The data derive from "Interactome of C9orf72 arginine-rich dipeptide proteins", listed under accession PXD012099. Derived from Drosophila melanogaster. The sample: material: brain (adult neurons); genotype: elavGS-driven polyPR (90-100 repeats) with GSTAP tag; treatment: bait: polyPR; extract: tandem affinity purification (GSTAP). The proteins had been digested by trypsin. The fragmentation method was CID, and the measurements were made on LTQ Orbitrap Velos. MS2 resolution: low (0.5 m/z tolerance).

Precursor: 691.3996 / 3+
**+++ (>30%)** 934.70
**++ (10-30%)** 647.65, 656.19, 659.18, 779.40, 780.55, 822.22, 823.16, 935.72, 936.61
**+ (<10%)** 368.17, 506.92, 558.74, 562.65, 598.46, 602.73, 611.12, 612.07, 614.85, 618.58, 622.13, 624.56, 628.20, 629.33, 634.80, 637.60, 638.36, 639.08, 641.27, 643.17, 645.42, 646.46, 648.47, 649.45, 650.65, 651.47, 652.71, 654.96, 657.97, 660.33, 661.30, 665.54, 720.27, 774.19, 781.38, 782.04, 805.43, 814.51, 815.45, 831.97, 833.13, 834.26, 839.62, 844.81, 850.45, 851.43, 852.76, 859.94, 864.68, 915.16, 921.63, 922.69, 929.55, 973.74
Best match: TEAKPVSKPAAAAAPAPAAKPK, 90%
Modifications: none; Calculated mass: 2071.1790 Da; Intensity explained: 20%; Bonds covered: 4 of 21; From protein: MICOS complex subunit Mic60 (Mitofilin, P91928); Taxon: Drosophila melanogaster; Stretches of unproven order: T1-K4, P5-A13, P15-A16, P17-K22
Interpreted peaks:
611.12 → y6
647.65 → b14^2+
779.40 → y8
780.55 → y8 isotope
822.22 → y18^2+
850.45 → y9
851.43 → y9 isotope